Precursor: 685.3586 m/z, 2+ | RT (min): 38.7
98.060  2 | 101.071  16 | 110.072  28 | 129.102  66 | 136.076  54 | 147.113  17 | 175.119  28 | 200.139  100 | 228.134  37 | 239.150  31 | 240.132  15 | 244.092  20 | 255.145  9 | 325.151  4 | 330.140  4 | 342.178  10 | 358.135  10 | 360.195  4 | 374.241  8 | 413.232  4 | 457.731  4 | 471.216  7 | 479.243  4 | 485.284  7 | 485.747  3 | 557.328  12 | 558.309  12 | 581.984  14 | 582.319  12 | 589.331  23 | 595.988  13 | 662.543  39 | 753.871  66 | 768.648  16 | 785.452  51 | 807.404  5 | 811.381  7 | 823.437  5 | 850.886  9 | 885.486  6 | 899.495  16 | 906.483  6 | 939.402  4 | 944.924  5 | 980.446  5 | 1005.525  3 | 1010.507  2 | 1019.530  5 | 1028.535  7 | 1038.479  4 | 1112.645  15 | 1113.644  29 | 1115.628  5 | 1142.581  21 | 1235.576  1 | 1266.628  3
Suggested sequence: NINENPVSQNLK
Probability: 99%
Also possible: none
PTMs: none
Molecular formula: C57H96N18O21
Explained intensity: 44%
Cleavages seen: 7 of 11
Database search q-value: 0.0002
Measured neutral mass: 1368.703 Da
Peak identities: imm(Q) = 101.071, y1-H2O = 129.102, y1 = 147.113, a2 = 200.139, b2 = 228.134, b3-NH3 = 325.151, int. SQN = 330.140, b3 = 342.178, int. NEN = 358.135, y3 = 374.241, b4 = 471.216, y5 = 589.331, y7 = 785.452, y8 = 899.495, y9 = 1028.535, y10 = 1142.581

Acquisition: Sample source (organism): Mus musculus. Conditions of this sample: material: nuclear extract; extract: GFP-trap immunoprecipitate. The digest was prepared with trypsin. The instrument was Q Exactive HF-X, and the fragmentation method was HCD.